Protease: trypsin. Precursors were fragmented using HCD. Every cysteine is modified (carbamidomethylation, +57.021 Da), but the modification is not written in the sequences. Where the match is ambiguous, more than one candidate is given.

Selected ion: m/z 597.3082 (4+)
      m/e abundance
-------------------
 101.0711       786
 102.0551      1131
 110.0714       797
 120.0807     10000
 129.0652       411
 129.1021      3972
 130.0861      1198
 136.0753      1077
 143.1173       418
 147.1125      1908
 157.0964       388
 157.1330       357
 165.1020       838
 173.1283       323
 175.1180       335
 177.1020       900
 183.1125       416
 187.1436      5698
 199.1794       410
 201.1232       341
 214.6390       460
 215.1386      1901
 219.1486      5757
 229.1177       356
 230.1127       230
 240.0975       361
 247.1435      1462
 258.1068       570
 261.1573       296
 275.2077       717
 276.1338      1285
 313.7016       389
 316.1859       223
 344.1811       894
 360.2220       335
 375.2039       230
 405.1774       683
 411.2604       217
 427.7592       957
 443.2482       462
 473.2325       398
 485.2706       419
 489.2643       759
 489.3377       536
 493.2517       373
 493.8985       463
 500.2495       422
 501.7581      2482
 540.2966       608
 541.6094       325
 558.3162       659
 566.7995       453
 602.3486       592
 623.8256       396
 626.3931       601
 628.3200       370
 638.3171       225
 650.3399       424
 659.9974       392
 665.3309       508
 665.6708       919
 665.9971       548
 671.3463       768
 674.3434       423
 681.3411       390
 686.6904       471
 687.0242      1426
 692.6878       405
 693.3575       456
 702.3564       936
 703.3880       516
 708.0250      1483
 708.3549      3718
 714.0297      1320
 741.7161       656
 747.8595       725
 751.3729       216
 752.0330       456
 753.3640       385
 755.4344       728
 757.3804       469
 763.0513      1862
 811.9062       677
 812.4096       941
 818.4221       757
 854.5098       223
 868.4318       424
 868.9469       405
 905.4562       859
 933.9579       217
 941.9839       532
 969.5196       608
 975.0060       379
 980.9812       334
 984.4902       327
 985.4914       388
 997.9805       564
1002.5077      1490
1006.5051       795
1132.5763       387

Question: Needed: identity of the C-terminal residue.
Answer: Residue: lysine (K).

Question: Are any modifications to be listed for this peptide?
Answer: The answer is yes: oxidation on M8.

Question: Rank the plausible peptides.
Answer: {"VFQEFIKM[Oxidation]TNYDVEHTIKK": "confident"}

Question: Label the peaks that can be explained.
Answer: 120.0807 [F immonium]; 219.1486 [a2]; 187.1436 [TI-CO internal]; 129.1021 [y1-H2O]; 147.1125 [y1]; 215.1386 [TI internal]; 763.0513 [y18^3]; 247.1435 [b2]; 714.0297 [y17^3]; 276.1338 [FQ internal]; 130.0861 [y1-NH3]; 102.0551 [E immonium]; 136.0753 [Y immonium]; 427.7592 [y7^2]; 812.4096 [y13^2 isotope]; 110.0714 [H immonium]; 1006.5051 [y16^2]; 101.0711 [Q immonium]; 671.3463 [y16^3]; 755.4344 [y6]; 747.8595 [y12^2]; 275.2077 [y2]; 405.1774 [FQE internal]; 811.9062 [y13^2]; 969.5196 [y8]; 626.3931 [y5]; 258.1068 [QE internal]; 997.9805 [y16-NH3^2]; 489.3377 [y4]; 941.9839 [y15^2]; 665.3309 [y11-H2O^2]; 566.7995 [y9^2]; 674.3434 [y11^2]; 485.2706 [y8^2]; 623.8256 [y10^2]; 313.7016 [y5^2]; 628.3200 [y15^3]; 240.0975 [QE-H2O internal]; 229.1177 [VE internal]; 201.1232 [VE-CO internal]; 541.6094 [y13^3]; 261.1573 [FI internal]; 375.2039 [b3]; 230.1127 [QE-CO internal]; 854.5098 [y7]

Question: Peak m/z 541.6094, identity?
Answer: m/z 541.6094 is labelled y13^3, which refers to the last 13 residues (KMTNYDVEHTIKK), charge 3+.

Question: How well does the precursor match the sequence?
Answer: m/z calculated: 597.3082. Resulting error: -0.1 ppm.